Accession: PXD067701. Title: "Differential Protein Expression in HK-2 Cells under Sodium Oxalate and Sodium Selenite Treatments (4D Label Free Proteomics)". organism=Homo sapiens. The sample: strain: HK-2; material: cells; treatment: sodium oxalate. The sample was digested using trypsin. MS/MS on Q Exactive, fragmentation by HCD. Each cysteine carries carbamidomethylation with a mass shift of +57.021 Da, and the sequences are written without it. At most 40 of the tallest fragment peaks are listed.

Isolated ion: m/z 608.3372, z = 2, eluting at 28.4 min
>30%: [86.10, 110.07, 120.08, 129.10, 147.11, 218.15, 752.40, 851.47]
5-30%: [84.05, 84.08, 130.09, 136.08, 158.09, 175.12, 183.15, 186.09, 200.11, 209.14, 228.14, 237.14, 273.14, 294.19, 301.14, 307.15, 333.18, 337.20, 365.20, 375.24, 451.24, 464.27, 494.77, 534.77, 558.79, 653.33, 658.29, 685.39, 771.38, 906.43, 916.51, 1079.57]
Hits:
  GGIHVVYDLSR	99%
Mods: none
Elemental formula: C54H86N16O16
Calculated mass: 1214.6408 Da
Precursor error: +15.7 ppm
Intensity explained: 49%
Organism: Homo sapiens
Observed mass: 1214.660 Da
Peptide ends: one end was not made by the enzyme
Order taken from the database: G1-I3, Y7-D8, L9-S10
Annotated peaks:
| m/z | ion |
|---|---|
| 110.07 | imm(H) |
| 86.10 | imm(L/I) |
| 752.40 | y6 |
| 851.47 | y7 |
| 365.20 | b4 |
| 494.77 | y8²⁺ |
| 375.24 | y3 |
| 136.08 | imm(Y) |
| 175.12 | y1 |
| 464.27 | b5 |
| 653.33 | y5 |
| 158.09 | y1-NH3 |
| 237.14 | internal HV |
| 337.20 | a4 |
| 228.14 | b3 |
| 209.14 | internal HV-CO |